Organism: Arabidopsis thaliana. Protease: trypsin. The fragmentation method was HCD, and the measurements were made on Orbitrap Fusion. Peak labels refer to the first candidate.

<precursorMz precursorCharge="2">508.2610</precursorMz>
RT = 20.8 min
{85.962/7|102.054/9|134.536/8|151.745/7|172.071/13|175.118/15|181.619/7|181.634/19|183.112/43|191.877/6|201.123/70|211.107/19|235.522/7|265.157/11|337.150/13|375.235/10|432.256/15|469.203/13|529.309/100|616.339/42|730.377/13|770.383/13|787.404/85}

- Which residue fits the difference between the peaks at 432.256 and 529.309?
  The spacing of 97.053 matches proline (P), whose residue mass is 97.053.

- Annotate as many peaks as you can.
  a1 = 102.054; int(GN) = 172.071; y1 = 175.118; a2 = 201.123; b2-H2O = 211.107; y5^2 = 265.157; y3 = 375.235; y4 = 432.256; b5-H2O = 469.203; y5 = 529.309; y6 = 616.339; y7 = 730.377; y8-NH3 = 770.383; y8 = 787.404

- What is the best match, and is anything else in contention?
  EVGNSPGSIR (0.99)

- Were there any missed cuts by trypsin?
  Zero missed sites.

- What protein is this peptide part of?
  Serine-threonine kinase receptor-associated protein (XIW1, Q9XI22), residues 135 to 144.

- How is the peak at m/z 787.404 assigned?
  The ion y8 gives the peak at m/z 787.404; it corresponds to the last 8 residues (GNSPGSIR), charge 1+.

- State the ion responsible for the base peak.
  That's y5 at m/z 529.309, in other words the last 5 residues (PGSIR), charge 1+.